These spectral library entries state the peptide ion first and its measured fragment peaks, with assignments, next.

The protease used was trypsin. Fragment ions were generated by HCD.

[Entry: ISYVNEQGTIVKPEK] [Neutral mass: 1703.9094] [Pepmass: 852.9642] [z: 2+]
118.121 : 5, 125.499 : 5, 126.055 : 7, 129.102 : 23 <y1-H2O>, 130.086 : 5 <y1-NH3>,
131.239 : 6, 136.076 : 93 <immonium Y>, 138.055 : 9, 144.066 : 8, 147.113 : 20 <y1>,
163.354 : 4, 164.260 : 7, 173.129 : 14 <a2>, 175.119 : 9, 183.112 : 8 <b2-H2O>,
199.108 : 12 <int. PE-CO>, 201.124 : 16 <b2>, 214.118 : 6 <int. VN>, 223.107 : 9 <int. SY-CO>, 227.103 : 20 <int. PE>,
228.170 : 8 <int. VK>, 231.181 : 6, 235.145 : 16 <int. YV-CO>, 244.093 : 10 <int. NE>, 251.104 : 13 <int. SY>,
254.150 : 8, 263.139 : 8 <int. YV>, 276.154 : 8 <y2>, 346.177 : 59 <b3-H2O>, 355.199 : 17 <y3-H2O>,
364.187 : 27 <b3>, 371.230 : 10 <int. GTIV>, 373.208 : 100 <y3>, 382.206 : 8, 431.571 : 8,
435.258 : 16, 482.268 : 8, 501.305 : 42 <y4>, 506.217 : 7, 548.408 : 8,
553.288 : 8, 590.272 : 9, 600.373 : 22 <y5>, 621.836 : 10 <y11++>, 625.298 : 9,
723.579 : 8, 730.850 : 12, 753.405 : 12, 796.413 : 12 <y14++>, 817.391 : 9,
871.526 : 28 <y8>, 889.893 : 11, 982.544 : 12, 999.586 : 12 <y9>, 1029.723 : 9,
1094.032 : 10, 1110.746 : 12, 1128.622 : 16 <y10>, 1242.676 : 57 <y11>, 1245.222 : 10,
1341.746 : 13 <y12>, 1460.178 : 12, 1697.867 : 11
//
ID confidence: 99%

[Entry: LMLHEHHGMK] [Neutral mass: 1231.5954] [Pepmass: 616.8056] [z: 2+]
86.097 : 60 <immonium L/I>, 93.046 : 4, 93.589 : 3, 104.054 : 14 <immonium M>, 110.072 : 90 <immonium H>,
110.079 : 4, 113.072 : 4, 129.103 : 34 <y1-H2O>, 130.087 : 24 <y1-NH3>, 136.076 : 4,
147.113 : 46 <y1>, 153.654 : 3, 157.133 : 4, 166.061 : 9, 169.134 : 86,
178.134 : 12, 195.088 : 12 <int. HG>, 202.110 : 4, 217.117 : 6, 217.137 : 100 <a2>,
223.155 : 11 <int. LH-CO>, 229.094 : 6, 234.124 : 9, 239.113 : 6 <int. HE-CO>, 245.132 : 61 <b2>,
247.129 : 4 <int. HH-CO>, 249.099 : 4 <int. HE-H2O>, 251.151 : 15 <int. LH>, 252.080 : 4, 256.165 : 10,
262.140 : 5, 267.109 : 14 <int. HE>, 269.106 : 5, 275.125 : 13 <int. HH>, 278.154 : 14 <y2>,
295.102 : 3, 299.629 : 7, 305.183 : 5, 313.191 : 3, 326.129 : 9 <int. HGM>,
335.175 : 40 <y3>, 337.167 : 3, 340.210 : 4, 342.177 : 4, 344.138 : 4,
356.170 : 8, 361.211 : 5, 365.652 : 3, 374.153 : 5, 380.192 : 7 <int. LHE>,
382.189 : 4 <int. MLH>, 385.228 : 3, 386.157 : 16 <int. HEH-H2O>, 388.230 : 9, 404.169 : 16 <int. HEH>,
411.185 : 5, 421.689 : 8, 429.196 : 11 <y7-H2O++>, 432.162 : 5, 438.202 : 66 <y7++>,
449.721 : 4 <b7++>, 454.224 : 5 <y4-H2O>, 463.186 : 5 <int. HHGM>, 464.234 : 9, 467.277 : 11,
472.235 : 47 <y4>, 473.232 : 10, 478.231 : 31 <b8++>, 485.736 : 8 <y8-H2O++>, 494.743 : 39 <y8++>,
511.233 : 5 <int. MLHE>, 517.256 : 8 <int. LHEH>, 541.227 : 5 <int. HEHH>, 551.261 : 5 <y9-H2O++>, 552.755 : 5,
560.264 : 25 <y9++>, 574.255 : 10, 592.229 : 5, 596.323 : 6 <a5>, 607.802 : 13 <prec-H2O++>,
609.297 : 31 <y5>, 624.317 : 13 <b5>, 654.310 : 8, 720.322 : 11 <y6-H2O>, 729.291 : 7,
733.381 : 8 <a6>, 738.336 : 39 <y6>, 761.373 : 12 <b6>, 785.359 : 4, 842.376 : 7,
857.377 : 4 <y7-H2O>, 870.445 : 6 <a7>, 875.394 : 46 <y7>, 898.436 : 7 <b7>, 955.457 : 8 <b8>,
965.807 : 4, 970.449 : 5, 988.475 : 29 <y8>, 1119.505 : 6, 1120.523 : 7
//
ID confidence: 99%